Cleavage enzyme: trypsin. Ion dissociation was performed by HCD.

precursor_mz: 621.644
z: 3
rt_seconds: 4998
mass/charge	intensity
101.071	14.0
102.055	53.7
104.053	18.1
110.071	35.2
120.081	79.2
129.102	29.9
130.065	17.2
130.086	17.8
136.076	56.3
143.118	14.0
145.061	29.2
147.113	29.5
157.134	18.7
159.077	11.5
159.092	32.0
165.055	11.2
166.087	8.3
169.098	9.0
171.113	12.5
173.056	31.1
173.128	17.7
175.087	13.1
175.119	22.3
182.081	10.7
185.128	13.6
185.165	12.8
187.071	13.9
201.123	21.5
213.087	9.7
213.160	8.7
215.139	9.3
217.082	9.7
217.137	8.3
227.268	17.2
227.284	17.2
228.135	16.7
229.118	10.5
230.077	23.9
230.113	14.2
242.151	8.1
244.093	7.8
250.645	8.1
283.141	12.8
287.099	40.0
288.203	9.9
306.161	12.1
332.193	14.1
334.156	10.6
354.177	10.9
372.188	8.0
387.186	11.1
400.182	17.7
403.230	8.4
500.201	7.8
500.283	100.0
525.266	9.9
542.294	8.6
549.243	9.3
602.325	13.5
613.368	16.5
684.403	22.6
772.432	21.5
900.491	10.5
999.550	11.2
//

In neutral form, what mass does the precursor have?
1861.910 Da, the result of (m/z minus 1.00728) times 3.

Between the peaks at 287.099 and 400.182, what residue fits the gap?
The interval measures 113.083 and matches leucine or isoleucine (L/I), residue mass 113.084.

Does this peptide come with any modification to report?
Yes. What should be reported: carbamylation on the N-terminus.

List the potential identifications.
(+43.01)-EGGIFWMDSLAIPANAK
Match probability: 0.90
Also possible: -

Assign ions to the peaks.
  102.06 imm(E)
  104.05 imm(M)
  120.08 imm(F)
  129.10 y1-H2O
  130.09 y1-NH3
  143.12 internal GI-CO
  145.06 a1
  147.11 y1
  157.13 internal LA-CO
  159.09 imm(W)
  169.10 internal PA
  171.11 internal GI
  173.06 b1
  185.13 internal LA
  201.12 y2-NH3
  228.14 internal GGI
  230.08 b2
  250.65 y5++
  283.14 internal PAN
  287.10 b3
  306.16 internal FW-CO
  332.19 y3
  334.16 internal FW
  354.18 internal PANA
  372.19 a4
  387.19 internal DSLA
  400.18 b4
  403.23 y4
  500.28 y5
  613.37 y6
  684.40 y7
  999.55 y10

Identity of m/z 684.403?
The peak at m/z 684.403 is assigned to y7, which represents the last 7 residues (AIPANAK), charge 1+.

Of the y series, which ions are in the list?
y1, y3, y4, y5, y6, y7 and y10.

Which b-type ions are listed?
b1, b2, b3 and b4.

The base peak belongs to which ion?
The signal at m/z 500.283 corresponds to y5, namely the last 5 residues (PANAK), charge 1+.